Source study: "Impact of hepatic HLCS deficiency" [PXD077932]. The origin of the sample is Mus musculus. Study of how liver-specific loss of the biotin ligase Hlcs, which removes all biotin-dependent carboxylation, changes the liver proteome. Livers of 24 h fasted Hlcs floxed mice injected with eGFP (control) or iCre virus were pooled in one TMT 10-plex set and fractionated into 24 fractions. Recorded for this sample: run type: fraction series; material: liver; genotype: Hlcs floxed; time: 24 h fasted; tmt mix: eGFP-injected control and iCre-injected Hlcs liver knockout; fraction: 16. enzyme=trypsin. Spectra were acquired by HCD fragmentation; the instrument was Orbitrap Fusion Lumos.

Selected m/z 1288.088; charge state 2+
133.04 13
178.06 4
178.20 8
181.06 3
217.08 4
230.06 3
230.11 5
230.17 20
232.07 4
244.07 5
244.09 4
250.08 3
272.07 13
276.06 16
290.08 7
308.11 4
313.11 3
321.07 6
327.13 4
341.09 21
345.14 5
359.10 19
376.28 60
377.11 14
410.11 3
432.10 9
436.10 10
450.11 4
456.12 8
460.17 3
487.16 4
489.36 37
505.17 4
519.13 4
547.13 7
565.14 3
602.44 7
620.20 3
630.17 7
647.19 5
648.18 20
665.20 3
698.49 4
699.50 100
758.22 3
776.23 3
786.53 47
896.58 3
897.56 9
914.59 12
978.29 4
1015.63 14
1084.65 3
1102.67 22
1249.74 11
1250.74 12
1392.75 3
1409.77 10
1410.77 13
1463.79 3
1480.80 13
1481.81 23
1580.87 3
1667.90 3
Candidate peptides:
1. EC[+57.0215]C[+57.0215]DTQDSVAC[+57.0215]FSTQSPLLK[+229.1629], probability 99%
Modified residues: carbamidomethylation on C2, carbamidomethylation on C3, carbamidomethylation on C11 and a TMT 6/10/11-plex tag on K20 | Calculated monoisotopic mass: 2574.1603 Da | Explained intensity: 86% | Backbone bonds with an ion: 14 of 19 | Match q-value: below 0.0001 | Protein match: Vitamin D-binding protein (Gc, P21614) | Location: 374-393 | Taxon: Mus musculus | Order not fixed by the main ion series: E1-C2, T5-V9
Fragment assignments: 133.04: imm. C(cam), 217.08: DT internal, 230.11: TQ internal, 230.17: cleaved tag, 232.07: AC[+57.0215] internal, 244.09: QD internal, 272.07: b_2-18, 276.06: C[+57.0215]D internal, 290.08: b_2, 308.11: C[+57.0215]F internal, 321.07: C[+57.0215]C[+57.0215] internal, 327.13: DTQ-18 internal, 345.14: DTQ internal, 359.10: C[+57.0215]DT-18 internal, 376.28: y_1, 377.11: C[+57.0215]DT internal, 432.10: b_3-18, 436.10: C[+57.0215]C[+57.0215]D internal, 450.11: b_3, 460.17: DTQD internal, 489.36: y_2, 505.17: C[+57.0215]DTQ internal, 547.13: b_4-18, 565.14: b_4, 602.44: y_3, 648.18: b_5-18, 699.50: y_4, 776.23: b_6-18, 786.53: y_5, 896.58: y_6-18, 897.56: y_6-17, 914.59: y_6, 978.29: b_8-18, 1015.63: y_7, 1084.65: y_8-18, 1102.67: y_8, 1249.74: y_9, 1250.74: y_9 M+1, 1392.75: y_10-17, 1409.77: y_10, 1410.77: y_10 M+1, 1480.80: y_11, 1481.81: y_11 M+1